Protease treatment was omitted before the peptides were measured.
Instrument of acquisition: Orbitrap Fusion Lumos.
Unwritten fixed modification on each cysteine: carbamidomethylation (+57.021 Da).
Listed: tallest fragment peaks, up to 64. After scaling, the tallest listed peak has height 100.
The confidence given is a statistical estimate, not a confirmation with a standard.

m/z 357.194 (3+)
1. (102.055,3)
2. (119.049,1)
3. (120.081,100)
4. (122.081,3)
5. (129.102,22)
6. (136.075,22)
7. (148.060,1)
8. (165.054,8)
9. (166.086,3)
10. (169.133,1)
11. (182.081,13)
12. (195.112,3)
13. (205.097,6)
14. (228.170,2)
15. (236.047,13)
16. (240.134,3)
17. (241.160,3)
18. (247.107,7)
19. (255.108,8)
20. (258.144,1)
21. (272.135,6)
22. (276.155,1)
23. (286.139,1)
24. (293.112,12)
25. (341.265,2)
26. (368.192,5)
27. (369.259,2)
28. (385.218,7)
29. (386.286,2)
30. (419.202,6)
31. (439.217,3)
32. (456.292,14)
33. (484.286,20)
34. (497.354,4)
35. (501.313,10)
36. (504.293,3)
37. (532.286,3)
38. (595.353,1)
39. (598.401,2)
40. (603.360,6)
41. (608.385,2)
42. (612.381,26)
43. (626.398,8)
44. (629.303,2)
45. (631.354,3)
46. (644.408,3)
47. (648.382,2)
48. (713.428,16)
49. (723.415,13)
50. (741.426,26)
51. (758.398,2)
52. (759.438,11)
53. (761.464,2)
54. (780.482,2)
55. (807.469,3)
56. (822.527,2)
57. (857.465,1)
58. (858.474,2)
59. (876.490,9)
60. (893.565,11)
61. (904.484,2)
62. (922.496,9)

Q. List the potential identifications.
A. FDRLVKEY
Match confidence: 99%

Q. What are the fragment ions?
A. y(1) 182.081, y(3) 439.217, y(6) 807.469, y(7) 922.496, b(3) 419.202, b(4) 532.286, b(5) 631.354, y(2)-H2O 293.112, y(7)-H2O 904.484, a(4) 504.293, a(5) 603.360, internal RLV 369.259, internal DRL 385.218, internal DRLV 484.286, internal RLVK 497.354, imm(E) 102.055, imm(F) 120.081, imm(Y) 136.075

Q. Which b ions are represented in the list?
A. b3, b4 and b5.